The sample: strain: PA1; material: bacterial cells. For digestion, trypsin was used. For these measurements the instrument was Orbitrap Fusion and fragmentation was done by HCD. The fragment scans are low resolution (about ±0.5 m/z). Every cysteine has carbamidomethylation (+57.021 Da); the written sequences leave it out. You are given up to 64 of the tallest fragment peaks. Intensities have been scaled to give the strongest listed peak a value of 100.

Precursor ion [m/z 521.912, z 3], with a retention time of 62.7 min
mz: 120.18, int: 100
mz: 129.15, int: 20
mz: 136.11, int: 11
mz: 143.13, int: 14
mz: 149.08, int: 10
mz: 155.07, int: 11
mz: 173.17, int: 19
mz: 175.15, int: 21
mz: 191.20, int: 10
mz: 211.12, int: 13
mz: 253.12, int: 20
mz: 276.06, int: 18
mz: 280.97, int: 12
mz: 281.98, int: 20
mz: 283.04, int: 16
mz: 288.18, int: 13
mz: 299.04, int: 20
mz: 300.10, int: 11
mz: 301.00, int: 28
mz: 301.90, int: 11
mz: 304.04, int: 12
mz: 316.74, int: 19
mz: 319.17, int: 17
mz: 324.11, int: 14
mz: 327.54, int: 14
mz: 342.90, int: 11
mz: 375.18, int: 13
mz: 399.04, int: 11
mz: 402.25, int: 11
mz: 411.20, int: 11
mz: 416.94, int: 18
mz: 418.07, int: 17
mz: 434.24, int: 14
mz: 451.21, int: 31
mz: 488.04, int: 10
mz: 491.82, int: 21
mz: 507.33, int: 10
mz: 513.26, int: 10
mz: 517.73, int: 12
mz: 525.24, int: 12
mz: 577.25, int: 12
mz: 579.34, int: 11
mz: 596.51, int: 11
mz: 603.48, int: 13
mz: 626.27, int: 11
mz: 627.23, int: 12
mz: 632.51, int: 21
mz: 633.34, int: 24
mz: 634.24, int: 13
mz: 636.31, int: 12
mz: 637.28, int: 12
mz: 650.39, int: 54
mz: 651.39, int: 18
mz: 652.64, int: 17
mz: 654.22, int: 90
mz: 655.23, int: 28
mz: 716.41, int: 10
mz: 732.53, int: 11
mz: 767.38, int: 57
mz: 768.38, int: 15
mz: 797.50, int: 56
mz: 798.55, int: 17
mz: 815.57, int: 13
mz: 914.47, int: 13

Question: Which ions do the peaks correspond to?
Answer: 175.15 y1, 451.21 y3, 650.39 y5, 797.50 y6, 577.25 y9++, 253.12 b2, 324.11 b3, 411.20 b4, 525.24 b5, 654.22 b6, 767.38 b7, 914.47 b8, 434.24 y3-NH3, 633.34 y5-NH3, 636.31 b6-H2O, 120.18 imm(F), 651.39 y5 iso1, 655.23 b6 iso1, 768.38 b7 iso1, 798.55 y6 iso1

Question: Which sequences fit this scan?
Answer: DHASNELFQAFER
Confidence in the match: confident, 99%
Close rivals: -

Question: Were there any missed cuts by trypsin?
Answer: It has none.

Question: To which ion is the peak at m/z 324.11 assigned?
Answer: mz=324.11; ion=b3; description=the first 3 residues (DHA), charge 1+

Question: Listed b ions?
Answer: b2, b3, b4, b5, b6, b7 and b8.